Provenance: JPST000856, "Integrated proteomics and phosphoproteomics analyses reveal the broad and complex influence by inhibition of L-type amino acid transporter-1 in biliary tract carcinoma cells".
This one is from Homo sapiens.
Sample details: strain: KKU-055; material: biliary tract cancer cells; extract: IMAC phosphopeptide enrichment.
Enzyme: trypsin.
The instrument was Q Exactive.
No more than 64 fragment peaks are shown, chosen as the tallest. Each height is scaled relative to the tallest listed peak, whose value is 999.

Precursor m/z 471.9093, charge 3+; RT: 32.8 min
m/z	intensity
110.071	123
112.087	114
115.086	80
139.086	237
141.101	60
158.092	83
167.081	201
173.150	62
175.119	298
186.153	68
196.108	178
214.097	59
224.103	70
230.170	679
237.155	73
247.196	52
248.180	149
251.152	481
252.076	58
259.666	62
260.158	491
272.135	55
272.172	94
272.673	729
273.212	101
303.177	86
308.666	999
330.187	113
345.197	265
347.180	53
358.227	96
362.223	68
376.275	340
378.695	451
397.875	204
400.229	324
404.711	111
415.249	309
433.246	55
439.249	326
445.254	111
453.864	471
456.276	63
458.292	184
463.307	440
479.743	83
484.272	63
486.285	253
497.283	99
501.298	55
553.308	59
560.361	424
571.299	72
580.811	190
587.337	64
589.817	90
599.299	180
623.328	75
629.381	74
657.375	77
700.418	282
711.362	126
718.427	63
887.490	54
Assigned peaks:
y(1) +K[+229.1629]: 376.275
y(2) +S: 463.307
y(3) +P: 560.361
b(1) +[+229.1629]-D: 345.197
b(2) +R: 501.298
b(2)++: 251.152
b(3)++ +D: 308.666
y(3)-NH3++: 272.172
y(4)-H3PO4: 629.381
y(5)-H3PO4: 700.418
b(2)-NH3: 484.272
b(3)-NH3: 599.299
b(5)-H3PO4++: 378.695
prec-H3PO4+++: 439.249
imm. R-NH3: 112.087
tag ion: 230.170
First choice: [+229.1629]-DRDAS[+79.9663]PSK[+229.1629] - 0.99
Modified residues: a TMT 6/10/11-plex tag on the N-terminus, phosphorylation on S5 and a TMT 6/10/11-plex tag on K8
Matched intensity: 43%
Cleavages seen: 6 of 7
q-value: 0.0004
Source protein: Probable ATP-dependent RNA helicase DDX23 (DDX23, Q9BUQ8)
Protein positions: 10-17
Protein's organism: Homo sapiens